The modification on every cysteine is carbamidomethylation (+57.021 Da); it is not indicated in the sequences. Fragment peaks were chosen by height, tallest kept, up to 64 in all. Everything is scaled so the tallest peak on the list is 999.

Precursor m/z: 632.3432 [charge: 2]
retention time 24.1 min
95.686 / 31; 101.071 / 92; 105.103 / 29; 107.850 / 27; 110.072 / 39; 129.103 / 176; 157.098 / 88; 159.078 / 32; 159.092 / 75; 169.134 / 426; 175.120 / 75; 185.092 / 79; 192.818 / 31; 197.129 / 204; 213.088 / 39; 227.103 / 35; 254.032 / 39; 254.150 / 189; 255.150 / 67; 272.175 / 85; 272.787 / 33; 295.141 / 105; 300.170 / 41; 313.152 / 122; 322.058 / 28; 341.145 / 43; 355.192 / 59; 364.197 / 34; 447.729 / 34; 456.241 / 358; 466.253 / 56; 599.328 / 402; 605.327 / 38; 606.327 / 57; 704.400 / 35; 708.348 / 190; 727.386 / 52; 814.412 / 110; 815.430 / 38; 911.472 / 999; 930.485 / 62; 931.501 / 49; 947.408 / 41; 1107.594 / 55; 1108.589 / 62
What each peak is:
175.120	y1
599.328	y6
300.170	y6++
727.386	y7
364.197	y7++
814.412	y8
911.472	y9
456.241	y9++
1107.594	y11
157.098	b2
254.150	b3
447.729	y9-NH3++
129.103	a2
169.134	internal-VP-CO
185.092	internal-PS
197.129	internal-VP
295.141	internal-PSQ-H2O
313.152	internal-PSQ
606.327	internal-PVPSQP
101.071	Q immonium
1108.589	y11 13C
Leading candidate: GVPVPSQPAGAQR
Match probability: 0.99
Competing matches: none
Modifications: none | Share of listed intensity explained: 76% | Backbone bonds with an ion: 7 of 12 | Measured neutral mass: 1262.672 Da | Residues the ladder does not order: G1-V2, P8-Q12

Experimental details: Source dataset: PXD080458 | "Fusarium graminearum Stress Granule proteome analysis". Species of origin: Fusarium graminearum. The study characterises heat shock-induced stress granule-like structures in the wheat pathogen Fusarium graminearum, using purification followed by RNA-seq and proteomics. Proteins in the stress granule-enriched fraction were compared with whole-cell lysate under heat shock to find putative stress granule components, such as the mRNA export factor FgYra1. The sample: extract: stress granule-enriched fraction. Digested with trypsin. For these measurements the instrument was Q Exactive.